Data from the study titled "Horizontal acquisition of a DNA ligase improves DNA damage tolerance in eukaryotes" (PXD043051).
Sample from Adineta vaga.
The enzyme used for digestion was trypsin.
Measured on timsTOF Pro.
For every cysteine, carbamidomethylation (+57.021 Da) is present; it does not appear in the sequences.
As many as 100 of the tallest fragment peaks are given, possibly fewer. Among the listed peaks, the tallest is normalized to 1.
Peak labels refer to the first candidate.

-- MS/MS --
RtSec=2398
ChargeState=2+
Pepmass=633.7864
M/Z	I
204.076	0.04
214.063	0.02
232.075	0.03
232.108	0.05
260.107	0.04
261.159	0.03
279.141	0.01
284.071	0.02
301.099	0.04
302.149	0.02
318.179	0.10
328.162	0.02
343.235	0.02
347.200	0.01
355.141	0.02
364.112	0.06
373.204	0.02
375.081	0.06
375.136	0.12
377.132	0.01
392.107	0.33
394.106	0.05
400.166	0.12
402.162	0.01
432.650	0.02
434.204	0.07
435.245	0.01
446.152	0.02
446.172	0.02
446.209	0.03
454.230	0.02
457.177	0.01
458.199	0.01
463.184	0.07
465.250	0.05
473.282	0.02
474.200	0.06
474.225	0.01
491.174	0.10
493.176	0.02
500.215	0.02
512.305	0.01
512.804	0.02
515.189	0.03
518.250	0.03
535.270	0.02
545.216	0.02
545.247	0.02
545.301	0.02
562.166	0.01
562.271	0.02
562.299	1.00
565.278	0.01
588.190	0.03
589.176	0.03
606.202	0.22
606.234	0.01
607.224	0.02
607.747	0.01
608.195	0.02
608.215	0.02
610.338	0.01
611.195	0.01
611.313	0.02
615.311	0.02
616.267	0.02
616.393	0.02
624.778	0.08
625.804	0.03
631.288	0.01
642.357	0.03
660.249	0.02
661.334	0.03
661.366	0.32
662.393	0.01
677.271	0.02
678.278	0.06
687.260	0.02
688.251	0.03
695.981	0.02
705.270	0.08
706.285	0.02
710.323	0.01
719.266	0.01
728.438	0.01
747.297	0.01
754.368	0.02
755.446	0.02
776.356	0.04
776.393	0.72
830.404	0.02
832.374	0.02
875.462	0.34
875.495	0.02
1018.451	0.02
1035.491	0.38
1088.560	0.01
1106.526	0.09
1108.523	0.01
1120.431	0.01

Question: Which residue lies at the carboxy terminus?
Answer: That is lysine (K).

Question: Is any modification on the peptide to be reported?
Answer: None to report.

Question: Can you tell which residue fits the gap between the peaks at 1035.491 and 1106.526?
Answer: With a residue mass of 71.037, alanine (A) matches the gap of 71.035.

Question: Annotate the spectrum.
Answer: 261.159 [y3]; 318.179 [y4]; 465.250 [y5]; 562.299 [y6]; 661.366 [y7]; 776.393 [y8]; 875.462 [y9]; 1035.491 [y10]; 518.250 [y10^2+]; 1106.526 [y11]; 232.075 [b2]; 392.107 [b3]; 491.174 [b4]; 606.202 [b5]; 705.270 [b6]; 214.063 [b2-18]; 588.190 [b5-18]; 687.260 [b6-18]; 364.112 [a3]; 677.271 [a6]; 624.778 [precursor-18^2+]; 260.107 [CV internal]; 302.149 [PFG internal]; 375.136 [CVD internal]; 446.172 [ACVD internal]; 474.200 [CVDV internal]

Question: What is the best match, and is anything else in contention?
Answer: {"CACVDVPFGGGK": "99%"}

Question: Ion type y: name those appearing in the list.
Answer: y3, y4, y5, y6, y7, y8, y9, y10 and y11.

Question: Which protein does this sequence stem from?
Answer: glutamate dehydrogenase [NAD(P)(+)] (EDS130_LOCUS8213, A0A813XEH8, Adineta ricciae), residues 152 to 163; number of other genes with the same peptide: 13.